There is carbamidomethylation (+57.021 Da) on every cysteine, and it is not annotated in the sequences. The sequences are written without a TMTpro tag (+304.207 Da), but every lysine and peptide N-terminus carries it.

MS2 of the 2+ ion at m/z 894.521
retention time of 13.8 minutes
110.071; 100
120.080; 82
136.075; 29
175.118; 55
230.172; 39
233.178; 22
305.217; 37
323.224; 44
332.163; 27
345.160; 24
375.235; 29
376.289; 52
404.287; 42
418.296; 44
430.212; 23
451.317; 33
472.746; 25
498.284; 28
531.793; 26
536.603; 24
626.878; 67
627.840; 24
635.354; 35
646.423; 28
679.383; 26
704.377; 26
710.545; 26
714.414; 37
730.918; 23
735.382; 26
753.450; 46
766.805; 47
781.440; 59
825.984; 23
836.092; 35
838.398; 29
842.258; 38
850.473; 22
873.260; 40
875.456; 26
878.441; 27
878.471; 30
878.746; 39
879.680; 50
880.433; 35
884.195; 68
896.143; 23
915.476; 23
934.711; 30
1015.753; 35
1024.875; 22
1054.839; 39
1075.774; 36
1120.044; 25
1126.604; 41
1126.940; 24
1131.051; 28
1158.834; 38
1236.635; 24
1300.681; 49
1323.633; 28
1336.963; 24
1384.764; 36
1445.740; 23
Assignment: VACLLNVPIESLR [probable]
Elemental formula: C73[13C]7H139N19[15N]2O22S | Matched intensity: 14% | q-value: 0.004 | Organism: Homo sapiens | Order not fixed by the main ion series: A2-C3, L4-V7, P8-E10, S11-L12
Peaks accounted for: y1 175.118, y3 375.235, y6 714.414, y12 1384.764, b1 404.287, b3 635.354, a1 376.289, cleaved tag 305.217

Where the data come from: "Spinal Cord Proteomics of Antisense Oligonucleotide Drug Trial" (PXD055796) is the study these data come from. The specimen is from Homo sapiens. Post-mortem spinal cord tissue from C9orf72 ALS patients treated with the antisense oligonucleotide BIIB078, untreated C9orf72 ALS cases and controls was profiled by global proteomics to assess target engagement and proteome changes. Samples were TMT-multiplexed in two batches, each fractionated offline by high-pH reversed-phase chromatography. Recorded for this sample: run type: fraction series; material: spinal cord tissue; extract: high-pH reversed-phase peptide fraction; fraction: 24. Proteins were subjected to digestion with trypsin. Run on Orbitrap Astral, fragmented with HCD.